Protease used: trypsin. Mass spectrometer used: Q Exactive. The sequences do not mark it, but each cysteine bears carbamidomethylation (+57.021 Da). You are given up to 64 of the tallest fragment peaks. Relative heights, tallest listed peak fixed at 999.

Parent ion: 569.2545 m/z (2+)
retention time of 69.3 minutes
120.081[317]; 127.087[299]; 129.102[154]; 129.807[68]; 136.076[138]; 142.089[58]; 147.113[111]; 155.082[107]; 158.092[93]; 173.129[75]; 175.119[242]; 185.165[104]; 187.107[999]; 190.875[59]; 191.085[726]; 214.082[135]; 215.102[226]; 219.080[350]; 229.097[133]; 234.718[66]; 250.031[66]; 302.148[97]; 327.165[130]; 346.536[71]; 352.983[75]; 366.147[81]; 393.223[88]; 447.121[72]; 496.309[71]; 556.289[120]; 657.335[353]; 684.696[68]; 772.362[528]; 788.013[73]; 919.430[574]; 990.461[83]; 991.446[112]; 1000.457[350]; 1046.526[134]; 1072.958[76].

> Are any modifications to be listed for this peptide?
Yes, as follows: oxidation on M1.

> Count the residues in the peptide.
9 residues.

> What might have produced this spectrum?
* M(ox)AFDTYFAR (very high, 99%)

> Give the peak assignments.
120.08 → imm. F
136.08 → imm. Y
155.08 → b2-CH4SO+
158.09 → y1-NH3+
175.12 → y1+
191.09 → a2+
219.08 → b2+
302.15 → b3-CH4SO+
366.15 → b3+
393.22 → y3+
556.29 → y4+
657.34 → y5+
772.36 → y6+
919.43 → y7+
990.46 → y8+

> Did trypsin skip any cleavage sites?
No missed sites.

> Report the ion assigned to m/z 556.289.
What appears at m/z 556.289 is y4+, namely the last 4 residues (YFAR), charge 1+.